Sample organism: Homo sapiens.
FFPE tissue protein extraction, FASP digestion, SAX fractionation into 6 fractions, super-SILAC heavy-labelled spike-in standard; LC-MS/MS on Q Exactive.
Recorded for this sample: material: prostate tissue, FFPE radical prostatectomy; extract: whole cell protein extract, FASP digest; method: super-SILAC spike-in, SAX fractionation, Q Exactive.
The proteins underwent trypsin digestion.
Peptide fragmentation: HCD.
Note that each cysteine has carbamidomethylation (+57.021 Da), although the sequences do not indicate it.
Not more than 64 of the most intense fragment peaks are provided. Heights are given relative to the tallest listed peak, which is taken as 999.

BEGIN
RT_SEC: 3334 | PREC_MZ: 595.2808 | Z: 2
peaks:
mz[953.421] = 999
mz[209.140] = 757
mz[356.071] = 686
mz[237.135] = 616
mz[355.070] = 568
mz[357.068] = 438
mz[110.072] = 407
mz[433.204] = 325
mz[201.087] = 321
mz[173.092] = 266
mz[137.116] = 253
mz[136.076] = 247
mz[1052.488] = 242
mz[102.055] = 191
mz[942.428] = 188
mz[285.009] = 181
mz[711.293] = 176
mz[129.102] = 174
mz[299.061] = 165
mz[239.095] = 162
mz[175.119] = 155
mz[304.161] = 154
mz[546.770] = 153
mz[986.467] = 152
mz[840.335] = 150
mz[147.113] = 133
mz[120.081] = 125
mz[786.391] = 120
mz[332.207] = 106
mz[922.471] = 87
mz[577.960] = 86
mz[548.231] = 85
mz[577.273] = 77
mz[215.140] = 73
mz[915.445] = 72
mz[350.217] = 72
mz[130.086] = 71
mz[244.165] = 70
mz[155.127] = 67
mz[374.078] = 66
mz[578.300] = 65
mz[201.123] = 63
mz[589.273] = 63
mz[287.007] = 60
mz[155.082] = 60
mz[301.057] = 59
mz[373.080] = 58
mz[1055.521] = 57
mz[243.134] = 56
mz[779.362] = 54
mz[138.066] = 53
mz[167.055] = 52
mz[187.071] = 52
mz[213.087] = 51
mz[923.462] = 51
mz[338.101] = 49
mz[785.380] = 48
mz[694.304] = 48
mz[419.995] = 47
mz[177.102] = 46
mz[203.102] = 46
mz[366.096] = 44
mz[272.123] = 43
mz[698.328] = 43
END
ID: HVLEYN(deam)EER
P(correct): 99%
Could also be: n/a
Modifications: deamidation on N6
Error: +5.0 ppm
From protein: U3 small nucleolar ribonucleoprotein protein IMP3 (IMP3, Q9NV31)
Residues: 169-177
Taxon: Homo sapiens
Neutral mass: 1188.547 Da
Residues the ladder does not order: none
Identified fragments: {"immonium E": 102.055, "immonium H": 110.072, "immonium Y": 136.076, "y1": 175.119, "a2": 209.140, "int LE-CO": 215.140, "b2": 237.135, "int LE": 243.134, "y2": 304.161, "b3-H2O": 332.207, "b3": 350.217, "y3": 433.204, "y4": 548.231, "y5": 711.293, "y6": 840.335, "y7": 953.421, "y8": 1052.488}